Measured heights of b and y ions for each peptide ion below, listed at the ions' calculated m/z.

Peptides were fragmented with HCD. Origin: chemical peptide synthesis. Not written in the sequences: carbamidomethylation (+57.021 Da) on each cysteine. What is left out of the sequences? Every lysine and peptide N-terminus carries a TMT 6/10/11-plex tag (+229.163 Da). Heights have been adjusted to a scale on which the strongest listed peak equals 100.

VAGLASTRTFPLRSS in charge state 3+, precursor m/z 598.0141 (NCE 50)
106.05|5 "y1"
193.08|5 "y2"
280.16|3 "y5^2"
329.24|38 "b1"
349.18|9 "y3"
400.28|31 "b2"
457.30|100 "b3"
462.27|7 "y4"
493.30|17 "b8^2"
532.80|2 "y9^2"
543.83|16 "b9^2"
559.32|32 "y5"
570.38|60 "b4"
617.36|8 "b10^2"
641.42|26 "b5"
665.89|3 "b11^2"
706.39|11 "y6"
728.45|10 "b6"
732.40|2 "y14^2"
807.44|12 "y7"
829.50|4 "b7"

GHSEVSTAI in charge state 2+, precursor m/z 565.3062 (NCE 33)
132.10|8 "y1"
203.14|17 "y2"
304.19|3 "y3"
320.67|68 "b4^2"
370.20|100 "b5^2"
391.22|3 "y4"
413.72|30 "b6^2"
424.25|8 "b2"
464.24|14 "b7^2"
499.76|13 "b8^2"
511.28|4 "b3"
640.33|31 "b4"
739.39|30 "b5"
826.43|13 "b6"
927.47|6 "b7"
998.51|4 "b8"

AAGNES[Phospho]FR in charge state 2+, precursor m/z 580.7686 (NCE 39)
175.12|100 "y1"
301.21|48 "b1"
322.19|43 "y2"
372.24|28 "b2"
429.27|20 "b3"
543.31|52 "b4"
672.35|22 "b5"

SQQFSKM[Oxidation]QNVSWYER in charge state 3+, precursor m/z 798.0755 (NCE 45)
175.12|100 "y1"
304.16|9 "y2"
317.20|45 "b1"
445.26|46 "b2"
467.22|15 "y3"
573.32|51 "b3"
582.84|18 "b6^2"
653.30|20 "y4"
720.39|28 "b4"
740.34|20 "y5"
777.41|2 "b9^2"
807.42|23 "b5"
839.40|10 "y6"
953.45|12 "y7"
1081.51|13 "y8"

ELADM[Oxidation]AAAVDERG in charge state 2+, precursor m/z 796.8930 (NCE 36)
232.14|14 "y2"
359.21|5 "b1"
361.18|100 "y3"
472.30|3 "b2"
476.21|3 "y4"
543.33|9 "b3"
575.28|2 "y5"
646.32|3 "y6"
658.36|34 "b4"
717.35|5 "y7"
805.40|2 "b5"
876.43|2 "b6"
935.43|2 "y9"
947.47|2 "b7"
1018.51|2 "b8"
1232.60|3 "b10"